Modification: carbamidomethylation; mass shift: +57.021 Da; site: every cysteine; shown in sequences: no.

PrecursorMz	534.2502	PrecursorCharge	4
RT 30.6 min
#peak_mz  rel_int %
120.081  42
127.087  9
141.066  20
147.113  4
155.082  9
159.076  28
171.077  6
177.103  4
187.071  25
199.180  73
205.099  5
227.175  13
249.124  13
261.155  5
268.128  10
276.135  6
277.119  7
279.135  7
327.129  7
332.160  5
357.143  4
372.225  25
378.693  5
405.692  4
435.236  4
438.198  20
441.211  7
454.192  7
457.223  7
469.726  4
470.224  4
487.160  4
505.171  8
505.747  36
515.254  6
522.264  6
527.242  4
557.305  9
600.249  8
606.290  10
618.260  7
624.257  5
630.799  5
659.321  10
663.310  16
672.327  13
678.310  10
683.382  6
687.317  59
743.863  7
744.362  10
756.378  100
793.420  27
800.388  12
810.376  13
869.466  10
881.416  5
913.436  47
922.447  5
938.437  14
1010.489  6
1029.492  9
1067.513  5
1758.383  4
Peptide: GEP(+15.99)GPP(+15.99)GPAGFAGPP(+15.99)GADGQPGAK (0.40)
Fragment ions:
mz,ion
120.081,Imm-F
147.113,y(1)
159.076,a(2)
187.071,b(2)
268.128,int(P(+15.99)GP)
276.135,int(AGF)
357.143,b(4)
372.225,y(4)
438.198,int(P(+15.99)GPP(+15.99)G)
454.192,b(5)
457.223,y(10)^2+
505.747,y(11)^2+
557.305,y(6)
624.257,b(7)
663.310,y(15)-17^2+
672.327,y(7)
800.388,y(9)
913.436,y(10)
1010.489,y(11)
1067.513,y(12)

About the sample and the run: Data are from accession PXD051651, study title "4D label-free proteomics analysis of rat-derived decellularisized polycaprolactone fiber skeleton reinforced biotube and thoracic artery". The sample under study is from Rattus norvegicus. Experimental condition: material: decellularized polycaprolactone fiber reinforced biotube. The sample was digested using trypsin. Instrument = Orbitrap Fusion; fragmentation = HCD.